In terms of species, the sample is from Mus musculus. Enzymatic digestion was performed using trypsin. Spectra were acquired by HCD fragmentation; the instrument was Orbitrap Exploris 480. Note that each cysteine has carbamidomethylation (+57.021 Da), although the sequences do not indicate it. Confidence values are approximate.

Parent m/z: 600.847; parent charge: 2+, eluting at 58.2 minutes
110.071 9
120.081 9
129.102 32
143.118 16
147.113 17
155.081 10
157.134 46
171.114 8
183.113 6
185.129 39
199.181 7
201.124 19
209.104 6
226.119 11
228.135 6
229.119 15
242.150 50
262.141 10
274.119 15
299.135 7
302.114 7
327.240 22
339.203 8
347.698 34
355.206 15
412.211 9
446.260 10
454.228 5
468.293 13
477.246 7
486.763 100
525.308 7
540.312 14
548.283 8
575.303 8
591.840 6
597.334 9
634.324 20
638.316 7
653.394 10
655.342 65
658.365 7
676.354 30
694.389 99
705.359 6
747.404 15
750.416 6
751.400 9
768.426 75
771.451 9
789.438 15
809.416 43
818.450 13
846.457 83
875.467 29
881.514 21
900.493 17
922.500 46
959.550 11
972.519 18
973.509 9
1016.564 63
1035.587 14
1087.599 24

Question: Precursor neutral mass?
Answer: 1199.679 Da, found by subtracting 1.00728 from the m/z and multiplying the difference by 2.

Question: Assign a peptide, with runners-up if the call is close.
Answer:
#1 LAGLGLTEAIDK, probability 99%

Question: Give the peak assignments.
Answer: 129.10 is y1-H2O, 147.11 is y1, 157.13 is a2, 185.13 is b2, 228.14 is int. GLG, 242.15 is b3, 262.14 is y2, 446.26 is y4, 575.30 is y5, 591.84 is precursor-H2O++, 676.35 is y6, 789.44 is y7, 846.46 is y8, 959.55 is y9, 1016.56 is y10, 1087.60 is y11

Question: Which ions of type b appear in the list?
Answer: b2 and b3.

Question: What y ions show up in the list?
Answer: y1, y2, y4, y5, y6, y7, y8, y9, y10 and y11.

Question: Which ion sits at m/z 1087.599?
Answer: m/z 1087.599 is identified as y11, representing the last 11 residues (AGLGLTEAIDK), charge 1+.